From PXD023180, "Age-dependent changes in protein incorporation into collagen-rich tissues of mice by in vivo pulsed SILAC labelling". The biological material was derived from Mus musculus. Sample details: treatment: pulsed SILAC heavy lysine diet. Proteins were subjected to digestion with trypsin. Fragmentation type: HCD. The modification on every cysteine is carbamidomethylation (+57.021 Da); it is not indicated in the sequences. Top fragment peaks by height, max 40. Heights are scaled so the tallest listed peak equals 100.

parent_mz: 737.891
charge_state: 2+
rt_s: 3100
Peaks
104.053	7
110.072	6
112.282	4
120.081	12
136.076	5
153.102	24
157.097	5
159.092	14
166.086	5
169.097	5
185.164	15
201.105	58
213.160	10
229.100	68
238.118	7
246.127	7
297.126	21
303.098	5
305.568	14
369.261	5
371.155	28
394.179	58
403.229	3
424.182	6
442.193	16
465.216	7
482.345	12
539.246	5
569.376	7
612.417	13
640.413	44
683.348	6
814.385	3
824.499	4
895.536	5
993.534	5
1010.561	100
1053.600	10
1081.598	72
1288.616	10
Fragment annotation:
166.09 y1+ +F
297.13 y2+ +M
394.18 y3+ +P
465.22 y4+ +A
369.26 b3+ +RVI
482.35 b4+ +I
569.38 b5+ +S
640.41 b6+ +A
824.50 b8+ +PS
895.54 b9+ +A
1010.56 b10+ +D
1081.60 b11+ +A
993.53 b10-NH3+
612.42 a6+
1053.60 a11+
169.10 int AP
185.16 int VI-CO
201.11 int PM-CO
213.16 int VI
229.10 int PM
371.16 int PSAD
442.19 int PSADA
539.25 int PSADAP
104.05 Imm-M
120.08 Imm-F
Likeliest peptide: RVIISAPSADAPMF
Conf.: 0.99
Also possible: none
PTMs: none | Precursor neutral mass: 1473.767 Da | Peptide ends: one end was not made by the enzyme | Order taken from the database: R1-I3, P7-S8